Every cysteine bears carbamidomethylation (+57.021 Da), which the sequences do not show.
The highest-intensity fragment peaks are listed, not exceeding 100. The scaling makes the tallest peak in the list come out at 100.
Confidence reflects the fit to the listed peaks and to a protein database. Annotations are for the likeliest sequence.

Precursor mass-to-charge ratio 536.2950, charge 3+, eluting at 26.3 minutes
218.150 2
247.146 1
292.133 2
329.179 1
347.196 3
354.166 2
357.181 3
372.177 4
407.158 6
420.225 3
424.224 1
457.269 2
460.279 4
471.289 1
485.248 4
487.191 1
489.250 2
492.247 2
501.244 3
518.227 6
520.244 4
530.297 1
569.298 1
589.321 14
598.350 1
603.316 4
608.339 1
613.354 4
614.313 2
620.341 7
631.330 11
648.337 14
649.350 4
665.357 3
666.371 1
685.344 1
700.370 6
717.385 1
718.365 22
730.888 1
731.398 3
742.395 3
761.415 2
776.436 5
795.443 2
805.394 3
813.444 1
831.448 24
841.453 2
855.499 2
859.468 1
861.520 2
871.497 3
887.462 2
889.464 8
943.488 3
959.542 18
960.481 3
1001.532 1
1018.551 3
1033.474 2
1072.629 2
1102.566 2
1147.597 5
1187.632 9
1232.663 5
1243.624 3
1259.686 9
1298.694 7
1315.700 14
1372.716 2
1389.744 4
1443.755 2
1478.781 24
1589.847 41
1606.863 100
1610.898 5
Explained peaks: 218.150: y(2), 329.179: y(3)-H2O, 347.196: y(3), 354.166: internal LEE-H2O, 357.181: internal QDI, 372.177: internal LEE, 407.158: internal YQD, 420.225: b(3), 460.279: y(4), 518.227: b(4)-NH3, 520.244: internal YQDI, 530.297: precursor-H2O+++, 589.321: y(5), 620.341: a(5), 648.337: b(5), 649.350: y(11)-H2O++, 718.365: y(6), 730.888: b(12)++, 776.436: b(6), 813.444: y(7)-H2O, 831.448: y(7), 871.497: b(7)-H2O, 959.542: y(8), 1001.532: b(8)-NH3, 1018.551: b(8), 1072.629: y(9), 1147.597: b(9), 1298.694: y(11)-NH3, 1315.700: y(11), 1372.716: b(11)-NH3, 1389.744: b(11), 1443.755: b(12)-NH3, 1478.781: y(12), 1606.863: precursor
Ranking:
- KYQDIKLEELEAK, probability 99%
PTMs: none | Formula: C72H119N17O24 | Error: +1.1 ppm | Explained intensity: 65% | Cleavages seen: 12 of 12 | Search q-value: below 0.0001 | Protein's organism: Flavobacterium johnsoniae | Neutral mass: 1605.863 Da | Order not fixed by the main ion series: none

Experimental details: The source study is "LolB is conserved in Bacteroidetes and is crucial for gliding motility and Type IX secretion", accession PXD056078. Source species: Flavobacterium johnsoniae. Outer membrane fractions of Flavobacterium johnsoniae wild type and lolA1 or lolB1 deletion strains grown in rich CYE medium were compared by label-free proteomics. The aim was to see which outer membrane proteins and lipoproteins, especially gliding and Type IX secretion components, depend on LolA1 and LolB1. The sample was digested using trypsin. Data were collected on timsTOF Pro.